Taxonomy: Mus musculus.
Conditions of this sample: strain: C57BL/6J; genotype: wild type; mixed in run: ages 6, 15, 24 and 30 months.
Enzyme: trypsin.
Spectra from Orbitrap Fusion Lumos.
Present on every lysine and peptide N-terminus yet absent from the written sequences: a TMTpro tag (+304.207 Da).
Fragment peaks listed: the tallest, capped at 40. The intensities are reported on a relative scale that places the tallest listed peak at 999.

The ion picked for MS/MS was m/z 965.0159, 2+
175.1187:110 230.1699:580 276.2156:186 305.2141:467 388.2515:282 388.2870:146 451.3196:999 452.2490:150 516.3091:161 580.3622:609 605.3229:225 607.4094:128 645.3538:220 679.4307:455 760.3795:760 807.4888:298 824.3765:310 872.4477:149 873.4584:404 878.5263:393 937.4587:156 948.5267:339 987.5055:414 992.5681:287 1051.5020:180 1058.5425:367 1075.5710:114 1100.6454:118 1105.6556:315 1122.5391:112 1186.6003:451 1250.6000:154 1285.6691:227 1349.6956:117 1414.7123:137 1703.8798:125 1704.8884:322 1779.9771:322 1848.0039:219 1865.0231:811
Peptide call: M[Oxidation]QEDLNAQVEK
Certainty: firm
Alternatives: nothing close
Explained intensity: 65%; Bond coverage: 8 of 10; Organism: Mus musculus; Observed mass: 1928.017 Da; Residues the ladder does not order: Q2-D4
Interpreted peaks: 451.3196 is y1 +K | 580.3622 is y2 +E | 679.4307 is y3 +V | 807.4888 is y4 +Q | 878.5263 is y5 +A | 992.5681 is y6 +N | 1105.6556 is y7 +L | 452.2490 is b1 +M[Oxidation] | 824.3765 is b4 +QED | 937.4587 is b5 +L | 1051.5020 is b6 +N | 1122.5391 is b7 +A | 1250.6000 is b8 +Q | 516.3091 is b2-CH4SO | 645.3538 is b3-CH4SO | 760.3795 is b4-CH4SO | 873.4584 is b5-CH4SO | 987.5055 is b6-CH4SO | 1058.5425 is b7-CH4SO | 1186.6003 is b8-CH4SO | 1285.6691 is b9-CH4SO | 1414.7123 is b10-CH4SO | 305.2141 is intact tag